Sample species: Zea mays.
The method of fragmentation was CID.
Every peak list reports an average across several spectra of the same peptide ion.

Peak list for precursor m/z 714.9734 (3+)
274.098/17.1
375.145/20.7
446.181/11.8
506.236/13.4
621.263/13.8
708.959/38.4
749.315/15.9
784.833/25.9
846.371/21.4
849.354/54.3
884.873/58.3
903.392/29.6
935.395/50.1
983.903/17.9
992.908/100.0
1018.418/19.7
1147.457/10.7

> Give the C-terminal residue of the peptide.
Lysine (K).

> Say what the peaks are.
  992.908 y19(2+)
  884.873 y17(2+)
  849.354 y16(2+)
  935.395 y18(2+)
  708.959 parent-18(3+)
  903.392 y8
  784.833 y15(2+)
  846.371 y7
  375.145 b4
  1018.418 y9
  983.903 y19-18(2+)
  274.098 b3
  749.315 y6
  621.263 y5
  506.236 y4
  446.181 b5
  1147.457 y10

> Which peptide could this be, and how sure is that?
SADTAEAAHAAEN(deam)GPQDTEEK
Reliability: 99%

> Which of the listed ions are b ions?
b3, b4 and b5.

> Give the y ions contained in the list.
y4, y5, y6, y7, y8, y9, y10, y15, y16, y17, y18 and y19.

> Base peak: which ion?
The peak at m/z 992.908 is assigned to y19(2+), which represents the last 19 residues (DTAEAAHAAENGPQDTEEK), charge 2+.

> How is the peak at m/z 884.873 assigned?
What appears at m/z 884.873 is y17(2+), namely the last 17 residues (AEAAHAAENGPQDTEEK), charge 2+.